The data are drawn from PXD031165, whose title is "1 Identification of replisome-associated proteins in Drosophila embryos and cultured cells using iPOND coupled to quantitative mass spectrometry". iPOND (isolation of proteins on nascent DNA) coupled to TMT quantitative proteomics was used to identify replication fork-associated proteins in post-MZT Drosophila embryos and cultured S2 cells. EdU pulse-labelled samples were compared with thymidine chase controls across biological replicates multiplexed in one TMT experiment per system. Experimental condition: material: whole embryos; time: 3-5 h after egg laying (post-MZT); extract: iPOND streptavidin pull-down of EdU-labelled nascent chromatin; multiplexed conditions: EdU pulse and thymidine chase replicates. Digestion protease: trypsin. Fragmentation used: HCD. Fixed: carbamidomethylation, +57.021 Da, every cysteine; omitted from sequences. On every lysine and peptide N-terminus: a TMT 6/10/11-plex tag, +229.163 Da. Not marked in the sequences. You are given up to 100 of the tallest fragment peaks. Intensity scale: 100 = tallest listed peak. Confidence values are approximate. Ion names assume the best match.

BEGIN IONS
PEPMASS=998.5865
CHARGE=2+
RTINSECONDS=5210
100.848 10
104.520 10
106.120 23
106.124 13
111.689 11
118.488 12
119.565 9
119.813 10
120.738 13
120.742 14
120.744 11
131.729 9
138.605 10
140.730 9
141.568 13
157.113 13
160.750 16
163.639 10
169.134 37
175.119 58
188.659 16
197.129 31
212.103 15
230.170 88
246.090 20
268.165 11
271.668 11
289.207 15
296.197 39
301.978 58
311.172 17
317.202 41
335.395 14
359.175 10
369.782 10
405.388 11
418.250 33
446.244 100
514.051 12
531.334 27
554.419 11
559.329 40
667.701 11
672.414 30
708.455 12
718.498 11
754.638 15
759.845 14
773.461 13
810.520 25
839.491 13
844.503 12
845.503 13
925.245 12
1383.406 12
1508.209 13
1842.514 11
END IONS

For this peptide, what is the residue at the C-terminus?
That is arginine (R).

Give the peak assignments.
y1: 175.119
y7: 810.520
b1: 317.202
b2: 446.244
b3: 559.329
b4: 672.414
b5: 773.461
b6: 844.503
a1: 289.207
a2: 418.250
a3: 531.334
int. PVV: 296.197
int. NPV: 311.172
tag ion: 230.170

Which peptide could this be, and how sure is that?
#1 SEILTAINDNPVVIIR | confident